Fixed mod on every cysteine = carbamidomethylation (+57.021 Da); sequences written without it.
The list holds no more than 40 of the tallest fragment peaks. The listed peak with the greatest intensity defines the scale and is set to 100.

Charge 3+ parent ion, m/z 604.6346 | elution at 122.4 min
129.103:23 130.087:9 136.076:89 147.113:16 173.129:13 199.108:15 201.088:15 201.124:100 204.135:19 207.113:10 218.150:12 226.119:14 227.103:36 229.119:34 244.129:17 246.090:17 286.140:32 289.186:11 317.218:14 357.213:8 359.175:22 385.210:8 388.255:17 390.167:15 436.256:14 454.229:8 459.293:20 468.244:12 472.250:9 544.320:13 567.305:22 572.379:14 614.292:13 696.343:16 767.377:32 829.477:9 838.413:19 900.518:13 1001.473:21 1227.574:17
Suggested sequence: DLGVSIPEYAAEMFAAK
Confidence in the match: 0.99
Modifications: none
Formula: C82H126N18O26S
Mass error: +0.5 ppm
Intensity explained: 73%
Bond coverage: 12 of 16
From protein: inorganic diphosphatase (Pden_3659, A1B882)
Residues: 172-188
Neutral mass: 1810.882 Da
Labelled peaks:
  129.103 y_1-H2O
  130.087 y_1-NH3
  136.076 immonium Y
  147.113 y_1
  199.108 int. PE-CO
  201.088 int. AE
  201.124 a_2
  218.150 y_2
  226.119 int. GVS-H2O
  227.103 int. PE
  229.119 b_2
  244.129 int. GVS
  286.140 b_3
  289.186 y_3
  357.213 a_4
  385.210 b_4
  390.167 int. PEY
  436.256 y_4
  454.229 b_5-H2O
  614.292 y_11++
  696.343 y_6
  767.377 y_7
  838.413 y_8
  1001.473 y_9
  1227.574 y_11
Likely also present: MNLIAQLEAEQIAALGK (3+, m/z 605.00): y_2 204.135, b_2 246.090, y_3 317.218, b_3 359.175, y_4 388.255, y_5 459.293, y_6 572.379, y_8 829.477, y_9 900.518

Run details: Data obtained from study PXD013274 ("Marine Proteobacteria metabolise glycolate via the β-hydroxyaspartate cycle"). The specimen is from Paracoccus denitrificans PD1222. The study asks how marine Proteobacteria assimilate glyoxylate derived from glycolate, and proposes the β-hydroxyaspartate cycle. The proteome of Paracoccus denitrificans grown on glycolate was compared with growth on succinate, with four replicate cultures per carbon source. Conditions of this sample: strain: PD1222; material: cells; time: mid-exponential phase; extract: SDS lysate, tryptic peptides (SP3). Proteins were proteolysed with trypsin. Instrument used: Q Exactive.